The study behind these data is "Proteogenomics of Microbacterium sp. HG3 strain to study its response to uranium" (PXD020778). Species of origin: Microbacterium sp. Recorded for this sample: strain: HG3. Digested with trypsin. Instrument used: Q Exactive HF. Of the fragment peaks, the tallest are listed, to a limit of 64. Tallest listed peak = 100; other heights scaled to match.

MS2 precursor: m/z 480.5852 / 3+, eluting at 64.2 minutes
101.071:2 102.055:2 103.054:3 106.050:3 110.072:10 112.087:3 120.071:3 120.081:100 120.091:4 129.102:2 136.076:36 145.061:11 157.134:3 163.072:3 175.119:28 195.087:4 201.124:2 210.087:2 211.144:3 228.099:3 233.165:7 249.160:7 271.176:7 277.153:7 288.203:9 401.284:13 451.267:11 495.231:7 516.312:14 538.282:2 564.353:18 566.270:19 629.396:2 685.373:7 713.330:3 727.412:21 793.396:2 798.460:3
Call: HGVSNAFYLYLR 99%
Calculated mass: 1438.7357 Da | Mass error: -1.4 ppm | Explained intensity: 75% | Bonds covered: 8 of 11 | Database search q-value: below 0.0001 | Stretches of unproven order: H1-G2, V3-N5
Ions assigned: [(175.12, "y1"), (288.20, "y2"), (451.27, "y3"), (564.35, "y4"), (727.41, "y5"), (195.09, "b2"), (495.23, "b5"), (566.27, "b6"), (713.33, "b7"), (271.18, "y2-NH3"), (249.16, "internal YL-CO"), (277.15, "internal YL"), (110.07, "H immonium"), (112.09, "R-NH3 immonium"), (120.08, "F immonium"), (136.08, "Y immonium")]